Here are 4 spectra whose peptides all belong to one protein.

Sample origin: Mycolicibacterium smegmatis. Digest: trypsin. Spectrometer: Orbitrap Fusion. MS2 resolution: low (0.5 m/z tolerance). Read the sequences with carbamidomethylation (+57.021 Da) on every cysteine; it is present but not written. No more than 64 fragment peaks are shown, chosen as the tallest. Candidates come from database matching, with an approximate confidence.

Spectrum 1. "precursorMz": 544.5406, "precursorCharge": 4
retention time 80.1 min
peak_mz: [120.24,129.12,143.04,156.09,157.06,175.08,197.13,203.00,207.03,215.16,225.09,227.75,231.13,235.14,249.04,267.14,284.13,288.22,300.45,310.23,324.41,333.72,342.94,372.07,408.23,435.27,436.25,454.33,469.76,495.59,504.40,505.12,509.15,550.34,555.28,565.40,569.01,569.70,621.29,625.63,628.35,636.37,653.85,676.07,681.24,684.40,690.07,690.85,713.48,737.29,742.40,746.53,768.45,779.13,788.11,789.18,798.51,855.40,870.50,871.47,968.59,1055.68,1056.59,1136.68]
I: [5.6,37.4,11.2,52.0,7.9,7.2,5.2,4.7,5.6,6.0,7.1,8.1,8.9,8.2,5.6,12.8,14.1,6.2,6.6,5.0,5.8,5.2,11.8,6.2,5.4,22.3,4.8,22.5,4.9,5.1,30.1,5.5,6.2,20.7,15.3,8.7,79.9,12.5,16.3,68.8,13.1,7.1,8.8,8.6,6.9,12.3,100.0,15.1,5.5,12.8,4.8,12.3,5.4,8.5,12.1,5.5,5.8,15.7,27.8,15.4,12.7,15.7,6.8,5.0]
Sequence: DRLTAAIEHELELTEGIKH [0.99]
Peak annotations: b12++ = 690.07 | b10++ = 569.01 | b11++ = 625.63 | y1+ = 156.09 | b9++ = 504.40 | b8+ = 870.50 | y4+ = 454.33 | b8+ 13C = 871.47 | y2+ = 284.13 | b6+ = 628.35 | y2-NH3+ = 267.14 | b13++ = 746.53 | y6+ = 684.40 | b14-H2O++ = 788.11 | y6++ = 342.94 | y5-H2O+ = 565.40 | y4++ = 227.75 | a7+ = 713.48 | b10+ = 1136.68

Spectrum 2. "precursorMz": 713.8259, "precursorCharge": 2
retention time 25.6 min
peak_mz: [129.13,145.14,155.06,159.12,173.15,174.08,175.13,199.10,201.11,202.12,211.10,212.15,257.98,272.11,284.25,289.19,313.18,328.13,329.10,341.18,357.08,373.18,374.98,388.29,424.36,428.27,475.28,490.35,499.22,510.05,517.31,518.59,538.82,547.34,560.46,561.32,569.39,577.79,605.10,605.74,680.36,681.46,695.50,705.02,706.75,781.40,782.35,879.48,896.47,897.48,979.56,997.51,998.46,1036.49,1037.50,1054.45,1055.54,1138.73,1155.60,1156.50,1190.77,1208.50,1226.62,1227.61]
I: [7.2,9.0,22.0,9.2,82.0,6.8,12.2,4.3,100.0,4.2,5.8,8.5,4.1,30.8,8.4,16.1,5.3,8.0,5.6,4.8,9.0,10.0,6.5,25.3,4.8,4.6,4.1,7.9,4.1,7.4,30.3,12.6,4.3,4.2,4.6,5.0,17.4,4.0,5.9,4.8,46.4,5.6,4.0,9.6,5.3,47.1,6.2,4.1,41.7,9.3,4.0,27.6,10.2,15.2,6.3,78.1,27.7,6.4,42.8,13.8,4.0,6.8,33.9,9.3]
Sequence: AEATGTDTYEVNR [0.99]
Peak annotations: b2+ = 201.11 | a2+ = 173.15 | y9+ = 1054.45 | y6+ = 781.40 | y5+ = 680.36 | y10+ = 1155.60 | y7+ = 896.47 | y11+ = 1226.62 | b3+ = 272.11 | y4+ = 517.31 | y9+ 13C = 1055.54 | y8+ = 997.51 | y3+ = 388.29 | y10-H2O++ = 569.39 | y2+ = 289.19 | y9-H2O+ = 1036.49 | y10+ 13C = 1156.50 | y1+ = 175.13 | y8+ 13C = 998.46 | b4+ = 373.18 | parent-H2O++ = 705.02 | y11+ 13C = 1227.61 | y7+ 13C = 897.48 | y11-H2O+ = 1208.50 | y6+ 13C = 782.35 | y5+ 13C = 681.46 | y7-NH3+ = 879.48 | y8-H2O+ = 979.56

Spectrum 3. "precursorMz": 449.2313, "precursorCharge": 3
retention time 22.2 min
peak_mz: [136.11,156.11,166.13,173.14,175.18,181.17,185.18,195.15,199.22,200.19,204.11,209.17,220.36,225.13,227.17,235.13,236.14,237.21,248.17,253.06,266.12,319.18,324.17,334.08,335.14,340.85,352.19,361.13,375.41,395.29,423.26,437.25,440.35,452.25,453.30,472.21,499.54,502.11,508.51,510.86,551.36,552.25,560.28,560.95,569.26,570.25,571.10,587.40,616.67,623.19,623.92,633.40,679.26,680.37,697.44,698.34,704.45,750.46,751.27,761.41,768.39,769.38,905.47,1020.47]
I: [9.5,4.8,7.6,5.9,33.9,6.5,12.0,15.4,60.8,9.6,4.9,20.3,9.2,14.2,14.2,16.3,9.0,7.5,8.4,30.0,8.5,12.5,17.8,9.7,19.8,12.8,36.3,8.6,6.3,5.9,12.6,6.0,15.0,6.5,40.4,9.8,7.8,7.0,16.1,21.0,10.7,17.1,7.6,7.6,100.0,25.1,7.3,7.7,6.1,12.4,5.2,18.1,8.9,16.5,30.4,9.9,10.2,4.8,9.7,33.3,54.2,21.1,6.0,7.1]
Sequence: LLVDHAQPHCR [0.99]
Peak annotations: y4+ = 569.26 | a2+ = 199.22 | y6+ = 768.39 | y7++ = 453.30 | y1+ = 175.18 | y5+ = 697.44 | y4+ 13C = 570.25 | y6+ 13C = 769.38 | y8++ = 510.86 | b2-H2O+ = 209.17 | y2+ = 335.14 | y4-NH3+ = 552.25 | b2+ = 227.17 | y8+++ or y5-NH3++ = 340.85 | b4-H2O+ = 423.26 | y9-H2O++ or y4-H2O+ = 551.36 | y5+ 13C = 698.34 | y3+ = 472.21 | y8+ = 1020.47 | y10++ = 616.67 | y7+ = 905.47

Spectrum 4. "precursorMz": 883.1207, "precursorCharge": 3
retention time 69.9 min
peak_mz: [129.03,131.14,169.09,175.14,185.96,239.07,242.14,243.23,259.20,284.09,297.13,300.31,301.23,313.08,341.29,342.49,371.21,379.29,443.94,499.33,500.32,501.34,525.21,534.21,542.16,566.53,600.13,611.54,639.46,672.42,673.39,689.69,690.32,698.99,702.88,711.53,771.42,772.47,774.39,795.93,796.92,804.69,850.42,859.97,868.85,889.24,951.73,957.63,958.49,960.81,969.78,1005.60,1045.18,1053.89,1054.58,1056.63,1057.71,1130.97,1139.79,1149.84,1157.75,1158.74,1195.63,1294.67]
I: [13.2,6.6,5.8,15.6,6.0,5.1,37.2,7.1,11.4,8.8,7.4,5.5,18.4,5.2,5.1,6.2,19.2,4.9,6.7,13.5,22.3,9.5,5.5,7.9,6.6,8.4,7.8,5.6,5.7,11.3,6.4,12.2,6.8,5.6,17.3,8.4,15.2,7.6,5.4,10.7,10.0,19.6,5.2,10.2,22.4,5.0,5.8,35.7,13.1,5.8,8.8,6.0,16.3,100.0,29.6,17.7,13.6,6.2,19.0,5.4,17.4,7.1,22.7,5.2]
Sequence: GALQGDPASDKPDTHTVWVGDVLIR [0.99]
Peak annotations: y19++ = 1053.89 | b3+ = 242.14 | y8+ = 957.63 | y15++ = 868.85 | y4+ = 500.32 | y14++ = 804.69 | y21++ = 1139.79 | y9+ = 1056.63 | y10+ = 1157.75 | y19+++ = 702.88 | y1+ = 175.14 | y7+ = 771.42 | y9+ 13C = 1057.71 | b2+ = 129.03 | y8+ 13C = 958.49 | y6+ = 672.42 | y15-NH3++ or y15-H2O++ = 859.97 | y4+ 13C = 501.34 | y17++ = 969.78 | y7+ 13C = 772.47 | y10+ 13C = 1158.74 | b6+ = 542.16 | y6+ 13C = 673.39 | b7+ = 639.46 | b6-NH3+ = 525.21 | y11+ = 1294.67

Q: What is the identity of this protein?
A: FeS assembly protein SufD (MSMEI_3044, I7FLB0).

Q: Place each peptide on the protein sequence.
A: LLVDHAQPHCR (255-265), GALQGDPASDKPDTHTVWVGDVLIR (272-296), AEATGTDTYEVNR (297-309), DRLTAAIEHELELTEGIKH (385-403).

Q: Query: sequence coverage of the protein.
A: Residue count: 68 covered of 403 total (17%).